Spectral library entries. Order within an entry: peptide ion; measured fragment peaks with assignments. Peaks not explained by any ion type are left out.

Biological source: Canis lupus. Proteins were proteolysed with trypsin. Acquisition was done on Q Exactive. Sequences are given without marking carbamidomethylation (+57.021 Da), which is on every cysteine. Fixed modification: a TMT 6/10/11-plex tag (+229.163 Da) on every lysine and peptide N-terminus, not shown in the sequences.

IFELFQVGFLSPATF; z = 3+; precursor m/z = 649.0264
101.071 82 = immonium Q
102.055 25 = immonium E
120.081 999 = immonium F
141.102 56 = int(PA-CO)
157.097 27 = int(VG)
166.086 182 = y1
169.097 104 = int(PA)
173.091 17 = int(AT)
177.101 23 = int(GF-CO)
185.092 34 = int(SP)
201.123 32 = int(LS)
205.096 24 = int(GF)
230.170 88 = intact tag
249.123 39 = y2-H2O
256.130 20 = int(SPA)
267.135 98 = y2
270.144 68 = int(PAT)
276.133 57 = int(FQ)
315.258 28 = a1
320.161 34 = y3-H2O
343.253 67 = b1
417.213 55 = y4-H2O
435.223 47 = y4
490.322 44 = b2
619.366 247 = b3
704.459 25 = a4
732.450 302 = b4
879.519 119 = b5
1007.579 89 = b6
1163.667 41 = b8
How sure: secure, 99%

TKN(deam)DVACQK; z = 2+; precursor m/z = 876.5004
230.171 999 = intact tag
331.220 80 = b1
376.277 349 = y1
459.768 35 = b4^2+
504.343 54 = y2
660.489 34 = a2
664.361 123 = y3
670.468 30 = b2-H2O
688.473 165 = b2
688.876 36 = b8^2+
711.399 85 = y8^2+
735.409 92 = y4
803.503 559 = b3
834.472 193 = y5
867.498 188 = precursor-H2O^2+
867.989 180 = precursor-NH3^2+
918.534 241 = b4
949.499 416 = y6
1017.601 32 = b5
1064.527 189 = y7
1088.632 49 = b6
1421.801 49 = y8
How sure: secure, 99%